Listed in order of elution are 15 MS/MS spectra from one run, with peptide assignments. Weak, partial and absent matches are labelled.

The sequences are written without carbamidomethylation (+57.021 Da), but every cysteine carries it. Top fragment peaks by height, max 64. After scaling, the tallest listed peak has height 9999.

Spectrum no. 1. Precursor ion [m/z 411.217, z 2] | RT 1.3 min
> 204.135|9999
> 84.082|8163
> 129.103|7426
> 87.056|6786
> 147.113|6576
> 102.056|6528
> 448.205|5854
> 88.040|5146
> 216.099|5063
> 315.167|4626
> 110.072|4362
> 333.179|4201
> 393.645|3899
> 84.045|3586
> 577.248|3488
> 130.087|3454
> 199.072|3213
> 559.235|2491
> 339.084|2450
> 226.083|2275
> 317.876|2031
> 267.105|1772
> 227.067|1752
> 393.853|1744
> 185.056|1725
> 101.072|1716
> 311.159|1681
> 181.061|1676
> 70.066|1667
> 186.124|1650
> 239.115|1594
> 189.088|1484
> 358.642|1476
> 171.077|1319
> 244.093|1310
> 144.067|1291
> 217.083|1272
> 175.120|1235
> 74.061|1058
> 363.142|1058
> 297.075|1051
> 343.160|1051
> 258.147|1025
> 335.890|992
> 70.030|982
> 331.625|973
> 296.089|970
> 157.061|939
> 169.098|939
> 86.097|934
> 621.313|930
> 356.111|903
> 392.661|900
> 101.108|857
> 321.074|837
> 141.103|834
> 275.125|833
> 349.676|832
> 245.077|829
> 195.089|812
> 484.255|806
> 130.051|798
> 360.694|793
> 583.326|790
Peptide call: THHVAEK (0.45); alternatively ESWLTGK as its M+1 isotope (0.05); alternatively anything else (0.50)
Peaks accounted for for the leading candidate: {"imm K-NH3": 84.08, "y_1-H2O": 129.10, "y_1": 147.11, "imm E": 102.06, "imm H": 110.07, "imm E-H2O": 84.05, "y_1-NH3": 130.09, "b_2": 239.12, "a_1": 74.06, "y_2-H2O": 258.15, "imm K": 101.11, "y_6 2+": 360.69, "y_5": 583.33}

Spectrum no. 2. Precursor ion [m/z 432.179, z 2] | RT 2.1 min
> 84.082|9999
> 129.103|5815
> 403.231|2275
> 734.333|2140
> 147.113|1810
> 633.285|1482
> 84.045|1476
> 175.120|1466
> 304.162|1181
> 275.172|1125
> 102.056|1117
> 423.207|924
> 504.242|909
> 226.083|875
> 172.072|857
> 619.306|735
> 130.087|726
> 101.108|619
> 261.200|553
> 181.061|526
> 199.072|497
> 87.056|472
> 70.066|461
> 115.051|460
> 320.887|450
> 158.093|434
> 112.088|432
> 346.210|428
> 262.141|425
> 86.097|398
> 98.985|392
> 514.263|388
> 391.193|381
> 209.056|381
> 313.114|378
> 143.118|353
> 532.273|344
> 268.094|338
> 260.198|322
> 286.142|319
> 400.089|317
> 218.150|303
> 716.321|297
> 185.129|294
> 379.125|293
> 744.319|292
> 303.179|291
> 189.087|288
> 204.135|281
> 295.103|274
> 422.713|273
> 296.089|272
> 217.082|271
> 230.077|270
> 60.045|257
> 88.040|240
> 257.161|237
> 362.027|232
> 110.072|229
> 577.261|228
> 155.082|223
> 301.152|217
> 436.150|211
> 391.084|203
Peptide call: GGDGGESER (0.90)
Modifications: none | Formula: C31H50N12O17 | Protein: Transcription elongation regulator 1 (TCERG1, O14776)
Peaks accounted for: {"imm E-H2O": 84.05, "y_1": 175.12, "y_2": 304.16, "imm E": 102.06, "a_2": 87.06, "b_2": 115.05, "y_1-NH3": 158.09, "imm R-NH3": 112.09, "y_3": 391.19, "b_3": 230.08, "imm S": 60.05, "imm D": 88.04, "y_5": 577.26}

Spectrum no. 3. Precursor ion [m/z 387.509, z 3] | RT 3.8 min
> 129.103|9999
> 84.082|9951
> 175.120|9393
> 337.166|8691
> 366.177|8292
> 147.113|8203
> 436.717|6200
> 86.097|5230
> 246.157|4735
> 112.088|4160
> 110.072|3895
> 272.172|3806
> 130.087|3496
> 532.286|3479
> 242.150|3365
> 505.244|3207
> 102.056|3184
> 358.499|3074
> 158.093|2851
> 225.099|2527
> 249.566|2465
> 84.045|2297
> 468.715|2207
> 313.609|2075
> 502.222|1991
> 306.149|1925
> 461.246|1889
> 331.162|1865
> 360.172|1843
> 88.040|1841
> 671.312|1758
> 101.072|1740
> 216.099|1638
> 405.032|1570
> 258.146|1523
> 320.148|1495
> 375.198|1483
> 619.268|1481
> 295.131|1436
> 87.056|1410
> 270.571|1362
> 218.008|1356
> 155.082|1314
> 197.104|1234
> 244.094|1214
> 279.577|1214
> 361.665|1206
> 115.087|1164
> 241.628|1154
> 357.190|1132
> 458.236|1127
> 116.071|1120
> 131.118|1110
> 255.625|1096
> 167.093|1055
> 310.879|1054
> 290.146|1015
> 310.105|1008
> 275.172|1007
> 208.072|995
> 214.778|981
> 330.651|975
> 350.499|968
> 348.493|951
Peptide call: SHREEM[Oxidation]EAR (0.99)
Modifications: oxidation on M6 | Formula: C44H73N17O18S | Protein: Isoform 2 of Core-binding factor subunit beta (CBFB, Q13951-2)
Peaks accounted for: {"y_1": 175.12, "precursor-CH4SO 3+": 366.18, "y_7-CH4SO 2+": 436.72, "y_2": 246.16, "imm R-NH3": 112.09, "imm H": 110.07, "imm E": 102.06, "y_8 3+": 358.50, "y_1-NH3": 158.09, "b_2": 225.10, "imm E-H2O": 84.05, "y_7 2+": 468.72, "b_5 2+": 320.15, "y_3": 375.20, "a_2": 197.10, "y_3-H2O": 357.19, "y_4-CH4SO": 458.24, "b_4 2+": 255.63}

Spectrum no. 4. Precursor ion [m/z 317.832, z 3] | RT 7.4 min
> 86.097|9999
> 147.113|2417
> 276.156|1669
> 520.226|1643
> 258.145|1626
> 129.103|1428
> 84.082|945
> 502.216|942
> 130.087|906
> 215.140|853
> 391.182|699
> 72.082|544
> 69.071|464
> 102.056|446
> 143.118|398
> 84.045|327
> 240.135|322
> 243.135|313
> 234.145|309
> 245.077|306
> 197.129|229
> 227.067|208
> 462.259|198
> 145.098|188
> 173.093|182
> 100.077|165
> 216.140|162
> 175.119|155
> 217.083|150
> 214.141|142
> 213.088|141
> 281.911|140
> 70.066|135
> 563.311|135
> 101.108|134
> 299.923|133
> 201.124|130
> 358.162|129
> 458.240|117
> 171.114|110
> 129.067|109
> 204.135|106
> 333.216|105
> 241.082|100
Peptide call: TTAAFQQGK (0.45); alternatively M[Oxidation]LQETVSK (0.15); alternatively anything else (0.40)
Peaks accounted for for the leading candidate: {"y_1": 147.11, "y_1-H2O": 129.10, "imm K-NH3": 84.08, "y_1-NH3": 130.09, "imm Q-NH3": 84.05, "imm K": 101.11, "y_2": 204.14}

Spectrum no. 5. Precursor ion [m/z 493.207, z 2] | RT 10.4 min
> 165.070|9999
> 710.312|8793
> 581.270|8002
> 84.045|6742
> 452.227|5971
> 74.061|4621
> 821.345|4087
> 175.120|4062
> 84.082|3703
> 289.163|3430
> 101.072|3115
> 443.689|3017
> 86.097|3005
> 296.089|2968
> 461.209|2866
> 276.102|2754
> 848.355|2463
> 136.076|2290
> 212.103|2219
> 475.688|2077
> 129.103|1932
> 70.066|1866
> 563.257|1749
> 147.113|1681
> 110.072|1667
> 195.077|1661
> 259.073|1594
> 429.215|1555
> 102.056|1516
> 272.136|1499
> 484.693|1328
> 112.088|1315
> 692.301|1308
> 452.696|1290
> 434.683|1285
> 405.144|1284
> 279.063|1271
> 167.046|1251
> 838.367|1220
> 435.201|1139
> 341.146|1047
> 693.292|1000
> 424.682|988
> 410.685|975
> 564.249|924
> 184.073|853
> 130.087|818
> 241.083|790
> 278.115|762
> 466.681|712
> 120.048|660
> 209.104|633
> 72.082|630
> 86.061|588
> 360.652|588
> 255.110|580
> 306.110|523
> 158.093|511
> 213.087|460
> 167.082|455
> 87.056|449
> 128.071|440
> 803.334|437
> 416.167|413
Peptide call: M[Oxidation]QEEYNR (0.99)
Modifications: oxidation on M1 | Formula: C39H60N12O16S | Protein: Myeloid cell nuclear differentiation antigen (MNDA, P41218)
Peaks accounted for: {"y_5": 710.31, "y_4": 581.27, "imm E-H2O": 84.05, "y_3": 452.23, "y_6-NH3": 821.35, "y_1": 175.12, "y_2": 289.16, "imm Q": 101.07, "precursor-CH4SO 2+": 461.21, "b_2": 276.10, "imm Y": 136.08, "b_2-CH4SO": 212.10, "y_4-H2O": 563.26, "b_2-NH3": 259.07, "imm E": 102.06, "y_2-NH3": 272.14, "precursor-NH3 2+": 484.69, "imm R-NH3": 112.09, "y_5-H2O": 692.30, "b_3": 405.14, "y_6": 838.37, "y_3-NH3": 435.20, "b_3-CH4SO": 341.15, "y_5-NH3": 693.29, "y_6-H2O 2+": 410.69, "int YN": 278.12, "a_1": 120.05, "y_1-NH3": 158.09, "imm N": 87.06}

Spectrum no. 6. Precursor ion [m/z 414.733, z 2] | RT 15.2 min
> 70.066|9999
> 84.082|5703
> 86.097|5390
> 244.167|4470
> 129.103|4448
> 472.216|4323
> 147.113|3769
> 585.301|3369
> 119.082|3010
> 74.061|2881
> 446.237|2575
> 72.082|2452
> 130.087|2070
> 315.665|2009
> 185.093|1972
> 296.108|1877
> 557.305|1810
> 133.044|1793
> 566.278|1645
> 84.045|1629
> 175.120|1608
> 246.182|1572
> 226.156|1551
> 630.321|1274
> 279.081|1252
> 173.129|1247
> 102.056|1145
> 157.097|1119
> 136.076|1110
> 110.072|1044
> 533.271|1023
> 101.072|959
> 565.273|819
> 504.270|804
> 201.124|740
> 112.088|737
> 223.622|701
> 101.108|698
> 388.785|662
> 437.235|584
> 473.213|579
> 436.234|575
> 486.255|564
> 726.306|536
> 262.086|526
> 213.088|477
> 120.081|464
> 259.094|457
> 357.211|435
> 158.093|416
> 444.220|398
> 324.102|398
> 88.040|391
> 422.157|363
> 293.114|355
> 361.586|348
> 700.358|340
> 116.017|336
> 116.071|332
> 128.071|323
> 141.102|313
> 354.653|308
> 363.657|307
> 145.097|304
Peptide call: RDAELPK (0.65); alternatively anything else (0.35)
Peaks accounted for: {"imm P": 70.07, "imm K-NH3": 84.08, "imm L/I": 86.10, "y_2": 244.17, "y_1-H2O": 129.10, "b_4": 472.22, "y_1": 147.11, "b_5": 585.30, "y_1-NH3": 130.09, "a_5": 557.31, "imm E-H2O": 84.05, "y_2-H2O": 226.16, "imm E": 102.06, "imm R-NH3": 112.09, "imm K": 101.11, "a_4": 444.22, "imm D": 88.04}

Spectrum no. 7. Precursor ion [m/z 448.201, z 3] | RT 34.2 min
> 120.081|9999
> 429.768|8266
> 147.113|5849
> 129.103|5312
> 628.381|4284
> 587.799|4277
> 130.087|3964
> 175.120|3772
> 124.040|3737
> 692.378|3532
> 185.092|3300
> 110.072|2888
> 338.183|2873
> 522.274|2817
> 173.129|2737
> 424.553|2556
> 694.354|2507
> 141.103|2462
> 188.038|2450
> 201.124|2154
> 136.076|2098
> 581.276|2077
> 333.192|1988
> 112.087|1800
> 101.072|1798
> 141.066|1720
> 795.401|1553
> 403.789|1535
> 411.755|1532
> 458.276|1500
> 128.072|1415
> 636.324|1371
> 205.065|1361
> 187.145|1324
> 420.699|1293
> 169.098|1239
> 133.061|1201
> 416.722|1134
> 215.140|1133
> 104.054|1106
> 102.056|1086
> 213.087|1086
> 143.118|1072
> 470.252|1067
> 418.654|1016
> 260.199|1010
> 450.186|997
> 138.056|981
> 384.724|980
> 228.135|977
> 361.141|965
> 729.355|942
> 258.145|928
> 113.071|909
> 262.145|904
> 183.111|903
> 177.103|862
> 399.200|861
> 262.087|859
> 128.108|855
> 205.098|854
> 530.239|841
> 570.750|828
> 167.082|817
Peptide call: DPASDQMQHWK (0.99)
Modifications: none | Formula: C57H83N17O19S | Protein: Catalase (CAT, P04040)
Peaks accounted for: {"y_1": 147.11, "y_1-H2O": 129.10, "y_1-NH3": 130.09, "a_2": 185.09, "imm H": 110.07, "y_2": 333.19, "imm Q": 101.07, "y_6-NH3 2+": 420.70, "imm M": 104.05, "b_2": 213.09, "y_3": 470.25, "y_5": 729.36, "y_8 2+": 530.24}

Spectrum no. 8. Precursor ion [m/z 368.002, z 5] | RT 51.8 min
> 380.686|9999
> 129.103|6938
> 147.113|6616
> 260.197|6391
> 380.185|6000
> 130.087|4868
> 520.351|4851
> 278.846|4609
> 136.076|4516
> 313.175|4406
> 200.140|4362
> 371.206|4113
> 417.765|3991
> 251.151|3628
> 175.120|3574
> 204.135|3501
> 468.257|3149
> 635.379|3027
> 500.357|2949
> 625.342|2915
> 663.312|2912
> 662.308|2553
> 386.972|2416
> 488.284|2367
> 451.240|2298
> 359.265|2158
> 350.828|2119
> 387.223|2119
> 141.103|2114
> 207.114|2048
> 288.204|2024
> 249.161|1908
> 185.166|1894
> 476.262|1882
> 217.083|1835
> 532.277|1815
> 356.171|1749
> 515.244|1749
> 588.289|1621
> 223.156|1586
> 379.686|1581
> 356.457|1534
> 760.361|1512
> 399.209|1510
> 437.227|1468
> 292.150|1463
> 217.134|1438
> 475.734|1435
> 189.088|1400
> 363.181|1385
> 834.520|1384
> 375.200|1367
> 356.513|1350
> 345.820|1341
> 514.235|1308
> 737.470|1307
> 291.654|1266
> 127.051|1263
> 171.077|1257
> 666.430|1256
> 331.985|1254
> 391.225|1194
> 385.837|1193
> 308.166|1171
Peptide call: DGELHIAEHPAGHLVLK (0.90)
Modifications: none | Formula: C82H130N24O24 | Protein: Pumilio homolog 3 (PUM3, Q15397)
Peaks accounted for: {"y_1-H2O": 129.10, "y_1": 147.11, "y_2": 260.20, "y_1-NH3": 130.09, "y_8 3+": 278.85, "y_8 2+": 417.77, "y_3": 359.27, "int PAGHL": 476.26, "int HPAG": 363.18, "y_8": 834.52, "y_7": 737.47, "y_6": 666.43, "y_11 3+": 391.23}

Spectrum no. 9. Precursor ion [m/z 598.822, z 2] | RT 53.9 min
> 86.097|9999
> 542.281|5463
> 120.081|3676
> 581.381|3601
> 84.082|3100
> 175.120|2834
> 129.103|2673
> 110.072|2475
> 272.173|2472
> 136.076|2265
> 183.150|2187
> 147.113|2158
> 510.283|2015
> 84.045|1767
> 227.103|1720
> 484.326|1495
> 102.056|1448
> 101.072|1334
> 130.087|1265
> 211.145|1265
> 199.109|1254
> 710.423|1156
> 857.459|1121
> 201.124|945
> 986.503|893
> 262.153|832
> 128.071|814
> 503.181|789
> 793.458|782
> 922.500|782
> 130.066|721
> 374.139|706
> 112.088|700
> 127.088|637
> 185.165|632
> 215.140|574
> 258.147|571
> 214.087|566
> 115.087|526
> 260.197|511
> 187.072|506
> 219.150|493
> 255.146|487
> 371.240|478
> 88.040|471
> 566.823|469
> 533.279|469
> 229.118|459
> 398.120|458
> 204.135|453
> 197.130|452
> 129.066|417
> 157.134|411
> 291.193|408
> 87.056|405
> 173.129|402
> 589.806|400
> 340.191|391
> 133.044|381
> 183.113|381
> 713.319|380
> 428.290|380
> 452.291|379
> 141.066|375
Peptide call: LPEM[Oxidation]EPLVPR (0.99)
Modifications: oxidation on M4 | Formula: C53H89N13O16S | Protein: Pericentriolar material 1 protein (PCM1, Q15154)
Peaks accounted for: {"imm L/I": 86.10, "y_9 2+": 542.28, "y_5": 581.38, "y_1": 175.12, "y_2": 272.17, "a_2": 183.15, "y_9-CH4SO 2+": 510.28, "imm E-H2O": 84.05, "int PE": 227.10, "y_4": 484.33, "imm E": 102.06, "b_2": 211.15, "int PE-CO": 199.11, "y_6": 710.42, "y_7": 857.46, "y_8": 986.50, "int PEM[Oxidation]E": 503.18, "y_7-CH4SO": 793.46, "y_8-CH4SO": 922.50, "int PEM[Oxidation]": 374.14, "imm R-NH3": 112.09, "y_2-NH3": 255.15, "y_3": 371.24, "precursor-CH4SO 2+": 566.82, "y_9-H2O 2+": 533.28, "int VP": 197.13, "y_5 2+": 291.19, "b_3": 340.19, "b_6": 713.32}

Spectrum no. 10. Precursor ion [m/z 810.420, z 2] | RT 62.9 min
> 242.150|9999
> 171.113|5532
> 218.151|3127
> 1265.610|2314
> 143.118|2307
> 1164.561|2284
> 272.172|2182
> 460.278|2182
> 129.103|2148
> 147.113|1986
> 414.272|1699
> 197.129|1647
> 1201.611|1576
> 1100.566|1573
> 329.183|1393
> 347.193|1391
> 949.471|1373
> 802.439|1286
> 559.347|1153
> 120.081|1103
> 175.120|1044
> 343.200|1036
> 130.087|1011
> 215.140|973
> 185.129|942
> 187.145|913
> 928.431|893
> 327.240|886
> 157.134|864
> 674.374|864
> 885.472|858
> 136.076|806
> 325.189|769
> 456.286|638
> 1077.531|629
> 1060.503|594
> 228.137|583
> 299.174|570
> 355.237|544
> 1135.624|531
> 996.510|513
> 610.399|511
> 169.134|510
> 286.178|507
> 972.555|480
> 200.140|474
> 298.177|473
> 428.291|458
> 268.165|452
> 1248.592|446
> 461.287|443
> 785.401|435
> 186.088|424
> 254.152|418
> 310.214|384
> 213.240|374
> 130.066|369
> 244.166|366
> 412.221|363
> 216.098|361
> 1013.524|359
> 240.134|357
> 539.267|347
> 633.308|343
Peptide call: GLALTSQM[Oxidation]QDVLEAK (0.99)
Modifications: oxidation on M8 | Formula: C68H118N18O25S | Protein: Ras-related protein Rab-44 (RAB44, Q7Z6P3)
Peaks accounted for: {"b_3": 242.15, "b_2": 171.11, "y_2": 218.15, "y_11": 1265.61, "a_2": 143.12, "y_10": 1164.56, "y_4": 460.28, "y_1-H2O": 129.10, "y_1": 147.11, "int LT-H2O": 197.13, "y_11-CH4SO": 1201.61, "y_10-CH4SO": 1100.57, "y_3-H2O": 329.18, "y_3": 347.19, "y_8": 949.47, "y_7": 802.44, "y_5": 559.35, "y_1-NH3": 130.09, "int LT": 215.14, "int LA": 185.13, "int LT-CO": 187.15, "a_4": 327.24, "int LA-CO": 157.13, "y_6": 674.37, "y_8-CH4SO": 885.47, "b_5": 456.29, "y_9": 1077.53, "y_9-NH3": 1060.50, "b_4": 355.24, "int ALT": 286.18, "y_2-H2O": 200.14, "a_5": 428.29, "int ALT-H2O": 268.17, "y_11-NH3": 1248.59, "y_7-NH3": 785.40, "int SQ": 216.10, "y_9-CH4SO": 1013.52, "y_9 2+": 539.27, "y_11 2+": 633.31}

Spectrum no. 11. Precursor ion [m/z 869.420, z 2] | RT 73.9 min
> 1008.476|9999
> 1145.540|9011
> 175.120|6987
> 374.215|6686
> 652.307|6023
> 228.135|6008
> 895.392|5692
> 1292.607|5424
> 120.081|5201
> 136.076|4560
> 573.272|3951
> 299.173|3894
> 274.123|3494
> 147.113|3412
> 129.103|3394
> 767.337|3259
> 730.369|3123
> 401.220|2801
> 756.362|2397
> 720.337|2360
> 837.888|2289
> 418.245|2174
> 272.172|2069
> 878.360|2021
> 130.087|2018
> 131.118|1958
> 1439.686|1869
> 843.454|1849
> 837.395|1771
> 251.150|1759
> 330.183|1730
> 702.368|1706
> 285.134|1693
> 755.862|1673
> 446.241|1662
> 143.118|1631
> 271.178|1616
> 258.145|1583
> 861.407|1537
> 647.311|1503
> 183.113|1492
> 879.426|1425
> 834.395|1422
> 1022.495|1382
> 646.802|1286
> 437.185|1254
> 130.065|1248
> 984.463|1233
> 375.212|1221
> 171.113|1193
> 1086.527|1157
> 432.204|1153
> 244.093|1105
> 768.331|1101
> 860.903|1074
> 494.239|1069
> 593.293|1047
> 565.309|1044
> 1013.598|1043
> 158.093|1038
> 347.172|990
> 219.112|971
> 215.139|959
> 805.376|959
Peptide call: AGVAFFHLQDYDQAR (0.99)
Modifications: none | Formula: C79H112N22O23 | Protein: Tetratricopeptide repeat protein 9C (TTC9C, Q8N5M4)
Peaks accounted for: {"y_8": 1008.48, "y_9": 1145.54, "y_1": 175.12, "y_3": 374.22, "y_5": 652.31, "b_3": 228.14, "y_7": 895.39, "y_10": 1292.61, "imm F": 120.08, "imm Y": 136.08, "y_9 2+": 573.27, "b_4": 299.17, "y_6": 767.34, "b_7": 730.37, "y_12 2+ iso1": 756.36, "y_11 2+": 720.34, "a_5": 418.25, "y_7-NH3": 878.36, "y_11": 1439.69, "b_8": 843.45, "int HL": 251.15, "int FH": 285.13, "y_12 2+": 755.86, "b_5": 446.24, "int VA-CO": 143.12, "a_4": 271.18, "precursor-NH3 2+ iso1": 861.41, "y_10 2+": 646.80, "int VA": 171.11, "int FFH": 432.20, "int QD": 244.09, "precursor-NH3 2+": 860.90, "int HLQD": 494.24, "y_1-NH3": 158.09, "int AF": 219.11}

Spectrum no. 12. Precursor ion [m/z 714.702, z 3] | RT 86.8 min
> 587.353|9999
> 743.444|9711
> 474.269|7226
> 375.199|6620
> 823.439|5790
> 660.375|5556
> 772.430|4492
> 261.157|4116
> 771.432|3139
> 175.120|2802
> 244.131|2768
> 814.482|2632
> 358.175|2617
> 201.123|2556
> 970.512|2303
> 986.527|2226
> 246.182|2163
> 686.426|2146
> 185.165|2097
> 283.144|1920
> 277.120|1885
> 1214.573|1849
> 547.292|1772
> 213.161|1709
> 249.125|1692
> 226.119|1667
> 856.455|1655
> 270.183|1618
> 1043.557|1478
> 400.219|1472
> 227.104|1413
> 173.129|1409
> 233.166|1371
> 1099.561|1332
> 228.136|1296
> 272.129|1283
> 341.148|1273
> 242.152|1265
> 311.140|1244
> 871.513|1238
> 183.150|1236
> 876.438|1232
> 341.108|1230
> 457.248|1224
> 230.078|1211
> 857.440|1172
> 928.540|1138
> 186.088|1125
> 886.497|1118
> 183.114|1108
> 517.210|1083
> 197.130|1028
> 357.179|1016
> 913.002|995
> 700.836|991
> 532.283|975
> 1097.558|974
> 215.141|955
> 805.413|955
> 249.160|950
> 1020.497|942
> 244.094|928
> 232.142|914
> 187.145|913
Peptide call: KDGVFLYFEDNAGVIVNNK (0.99)
Modifications: none | Formula: C98H148N24O30 | Protein: Large ribosomal subunit protein uL14 (RPL23, P62829)
Peaks accounted for: {"y_5": 587.35, "y_7": 743.44, "y_4": 474.27, "y_3": 375.20, "b_7": 823.44, "b_6": 660.38, "y_2": 261.16, "b_2": 244.13, "y_8": 814.48, "y_3-NH3": 358.18, "b_8": 970.51, "y_6": 686.43, "int VI-CO": 185.17, "b_3-H2O": 283.14, "int FE": 277.12, "b_10": 1214.57, "b_5": 547.29, "int VI": 213.16, "int FE-CO": 249.13, "b_2-H2O": 226.12, "int GVI": 270.18, "y_10": 1043.56, "b_4": 400.22, "b_2-NH3": 227.10, "b_9": 1099.56, "int AGV": 228.14, "int YF": 311.14, "y_4-NH3": 457.25, "int DN": 230.08, "int NA": 186.09}

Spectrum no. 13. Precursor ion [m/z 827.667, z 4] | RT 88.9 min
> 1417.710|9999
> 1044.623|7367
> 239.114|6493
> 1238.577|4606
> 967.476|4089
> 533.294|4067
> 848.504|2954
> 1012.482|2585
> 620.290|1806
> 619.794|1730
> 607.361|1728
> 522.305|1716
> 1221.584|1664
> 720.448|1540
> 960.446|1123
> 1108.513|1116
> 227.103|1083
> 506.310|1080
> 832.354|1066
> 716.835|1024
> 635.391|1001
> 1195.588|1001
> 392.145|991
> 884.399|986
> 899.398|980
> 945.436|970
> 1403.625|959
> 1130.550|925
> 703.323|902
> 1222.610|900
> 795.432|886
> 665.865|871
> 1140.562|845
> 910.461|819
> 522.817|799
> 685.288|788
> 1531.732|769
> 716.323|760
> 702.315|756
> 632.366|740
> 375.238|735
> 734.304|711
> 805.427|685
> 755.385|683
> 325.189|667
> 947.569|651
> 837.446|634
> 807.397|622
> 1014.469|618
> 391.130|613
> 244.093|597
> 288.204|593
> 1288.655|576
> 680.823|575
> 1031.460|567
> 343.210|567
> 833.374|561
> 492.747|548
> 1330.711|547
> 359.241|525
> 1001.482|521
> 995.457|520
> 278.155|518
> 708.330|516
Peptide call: LSQTSNVDKEEEAVTIEM[Oxidation]NEPVQLTFALR (0.90)
Modifications: oxidation on M18 | Formula: C141H231N37O52S | Protein: Proliferating cell nuclear antigen (PCNA, P12004)
Peaks accounted for: {"y_12-NH3": 1417.71, "y_9": 1044.62, "y_7": 848.50, "y_5": 607.36, "b_22-H2O 2+": 1221.58, "y_6": 720.45, "y_4": 506.31, "y_9 2+": 522.82, "int PVQ": 325.19, "y_8": 947.57, "b_15-H2O 2+": 807.40, "int EM[Oxidation]N": 391.13, "y_2": 288.20, "b_12 2+": 680.82, "y_3": 359.24}

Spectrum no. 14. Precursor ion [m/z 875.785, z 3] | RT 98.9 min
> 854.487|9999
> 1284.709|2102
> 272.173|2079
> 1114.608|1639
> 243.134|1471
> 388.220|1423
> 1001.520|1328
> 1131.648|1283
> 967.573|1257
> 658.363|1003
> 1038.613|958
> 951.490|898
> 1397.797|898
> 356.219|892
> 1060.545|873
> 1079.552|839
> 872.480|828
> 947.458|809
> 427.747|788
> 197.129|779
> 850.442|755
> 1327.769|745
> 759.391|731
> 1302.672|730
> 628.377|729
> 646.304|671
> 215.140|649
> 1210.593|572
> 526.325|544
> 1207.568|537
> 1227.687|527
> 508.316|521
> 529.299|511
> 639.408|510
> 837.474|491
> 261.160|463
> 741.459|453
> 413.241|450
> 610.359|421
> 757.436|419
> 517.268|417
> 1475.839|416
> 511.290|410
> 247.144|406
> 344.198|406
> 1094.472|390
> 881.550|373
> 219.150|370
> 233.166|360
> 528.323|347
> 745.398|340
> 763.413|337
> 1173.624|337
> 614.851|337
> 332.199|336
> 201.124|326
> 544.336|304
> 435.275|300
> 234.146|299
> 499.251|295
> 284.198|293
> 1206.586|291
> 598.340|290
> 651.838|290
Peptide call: NRDVLFSDLIELMQTSEQAFLR (0.90)
Modifications: none | Formula: C115H185N31O37S | Protein: Unconventional myosin-If (MYO1F, O00160)
Peaks accounted for: {"y_8": 951.49, "b_9": 1060.55, "y_9": 1079.55, "b_8": 947.46, "y_7": 850.44, "b_11": 1302.67, "y_10": 1210.59, "b_6": 745.40, "y_6": 763.41, "b_10": 1173.62, "y_3": 435.28, "b_5": 598.34, "b_11 2+": 651.84}

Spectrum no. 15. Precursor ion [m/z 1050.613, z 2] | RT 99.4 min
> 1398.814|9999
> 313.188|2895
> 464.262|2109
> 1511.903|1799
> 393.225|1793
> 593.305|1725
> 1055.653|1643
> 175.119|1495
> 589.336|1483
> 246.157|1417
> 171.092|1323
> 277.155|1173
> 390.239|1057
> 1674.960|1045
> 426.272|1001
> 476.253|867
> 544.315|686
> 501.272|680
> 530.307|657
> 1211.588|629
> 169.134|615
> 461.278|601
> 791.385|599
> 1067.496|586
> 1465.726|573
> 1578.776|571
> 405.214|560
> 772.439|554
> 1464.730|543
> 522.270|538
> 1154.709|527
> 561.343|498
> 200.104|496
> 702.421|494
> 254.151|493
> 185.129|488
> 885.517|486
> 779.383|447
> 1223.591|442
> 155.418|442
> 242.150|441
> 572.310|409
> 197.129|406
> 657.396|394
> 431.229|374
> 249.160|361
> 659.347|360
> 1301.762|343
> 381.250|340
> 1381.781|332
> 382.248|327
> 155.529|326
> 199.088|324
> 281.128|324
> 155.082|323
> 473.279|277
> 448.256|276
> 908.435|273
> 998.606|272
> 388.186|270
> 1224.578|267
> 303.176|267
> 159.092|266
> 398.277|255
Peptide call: IAQLYLPFVGLLLENIQR (0.99)
Modifications: none | Formula: C100H162N24O25 | Protein: Dedicator of cytokinesis protein 11 (DOCK11, Q5JSL3)
Peaks accounted for: {"y_12": 1398.81, "b_3": 313.19, "y_13": 1511.90, "y_1": 175.12, "b_5": 589.34, "int LY": 277.16, "int LYL": 390.24, "y_14": 1674.96, "b_4": 426.27, "int AQLY": 476.25, "y_4": 530.31, "int QLY": 405.21, "y_6": 772.44, "a_5": 561.34, "int AQ": 200.10, "b_6": 702.42, "b_2": 185.13, "y_7": 885.52, "int QL": 242.15, "b_5-NH3": 572.31, "int LY-CO": 249.16, "y_5": 659.35, "y_11": 1301.76, "y_12-NH3": 1381.78, "y_8": 998.61, "y_2": 303.18, "a_4": 398.28}

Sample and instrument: The material is from Homo sapiens. The study maps proteins released by human myeloid cells undergoing TNF-induced apoptosis or necroptosis using label-free proteomics in time-course experiments. These runs are total proteomes of cells treated with vehicle, a caspase inhibitor, or TNF plus a SMAC mimetic for 1 to 7 hours. The digest was prepared with trypsin. The peptide ions were fragmented by HCD.